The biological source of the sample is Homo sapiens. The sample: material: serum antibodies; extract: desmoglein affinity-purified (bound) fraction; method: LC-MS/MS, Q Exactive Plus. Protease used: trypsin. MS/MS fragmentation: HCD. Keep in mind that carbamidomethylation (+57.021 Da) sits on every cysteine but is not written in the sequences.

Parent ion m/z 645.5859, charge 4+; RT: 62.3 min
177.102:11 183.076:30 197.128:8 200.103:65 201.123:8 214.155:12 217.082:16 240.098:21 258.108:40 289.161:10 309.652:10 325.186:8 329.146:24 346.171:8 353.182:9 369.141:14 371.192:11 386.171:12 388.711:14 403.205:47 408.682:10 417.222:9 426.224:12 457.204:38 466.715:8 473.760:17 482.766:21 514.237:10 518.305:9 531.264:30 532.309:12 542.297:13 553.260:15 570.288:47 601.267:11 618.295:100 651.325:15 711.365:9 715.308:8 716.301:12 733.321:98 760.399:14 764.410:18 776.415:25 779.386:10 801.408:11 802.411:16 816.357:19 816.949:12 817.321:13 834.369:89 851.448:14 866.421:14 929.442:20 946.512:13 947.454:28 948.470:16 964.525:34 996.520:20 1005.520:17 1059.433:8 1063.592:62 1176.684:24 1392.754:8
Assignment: AQEQIPPGVYHISLVLTDSQNNR - 99%
Modified residues: none | Elemental formula: C112H179N33O37 | Error: +0.2 ppm | Share of listed intensity explained: 63% | Backbone bonds with an ion: 11 of 22 | Precursor neutral mass: 2578.314 Da
Identified fragments:
289.16	y2
403.21	y3
531.26	y4
618.30	y5
309.65	y5++
733.32	y6
834.37	y7
947.45	y8
1005.52	y18++
200.10	b2
329.15	b3
457.20	b4
570.29	b5
514.24	y4-NH3
601.27	y5-NH3
715.31	y6-H2O
716.30	y6-NH3
816.36	y7-H2O
408.68	y7-H2O++
929.44	y8-H2O
996.52	y18-H2O++
183.08	b2-NH3
553.26	b5-NH3
201.12	int(IS)
217.08	int(TD)
240.10	int(QE-H2O)
258.11	int(QE)
353.18	int(EQI-H2O)
371.19	int(EQI)
651.33	int(PPGVYH)